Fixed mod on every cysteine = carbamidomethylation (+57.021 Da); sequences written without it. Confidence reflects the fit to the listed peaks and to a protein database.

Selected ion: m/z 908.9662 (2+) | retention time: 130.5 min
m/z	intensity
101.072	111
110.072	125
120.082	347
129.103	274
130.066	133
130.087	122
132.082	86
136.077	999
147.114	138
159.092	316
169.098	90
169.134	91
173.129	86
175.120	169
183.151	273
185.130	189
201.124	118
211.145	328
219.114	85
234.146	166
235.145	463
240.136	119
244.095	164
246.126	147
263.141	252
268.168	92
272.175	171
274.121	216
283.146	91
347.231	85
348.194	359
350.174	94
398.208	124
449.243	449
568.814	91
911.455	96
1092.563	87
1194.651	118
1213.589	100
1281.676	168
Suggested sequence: YVSWSSN[Deamidated]GQYLALLSK
Confidence: favoured, 75%
Not ruled out: YVSWSSNGQ[Deamidated]YLALLSK (outside chance, 5%)
Positional isomers that this scan does not fully resolve.
Ions assigned for the leading candidate: 136.077 = imm. Y | 235.145 = a2 | 348.194 = int YLA | 159.092 = imm. W | 129.103 = y1-H2O | 263.141 = b2 | 1281.676 = y12 | 234.146 = y2 | 147.114 = y1 | 130.087 = y1-NH3 | 1194.651 = y11 | 101.072 = imm. Q | 350.174 = b3 | 347.231 = y3

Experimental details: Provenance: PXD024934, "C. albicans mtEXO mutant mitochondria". The specimen is from Candida albicans. Experimental condition: material: isolated mitochondria; extract: FASP trypsin digest. Proteins were proteolysed with trypsin. Peptides were fragmented with HCD and the spectra were recorded on LTQ Orbitrap Elite.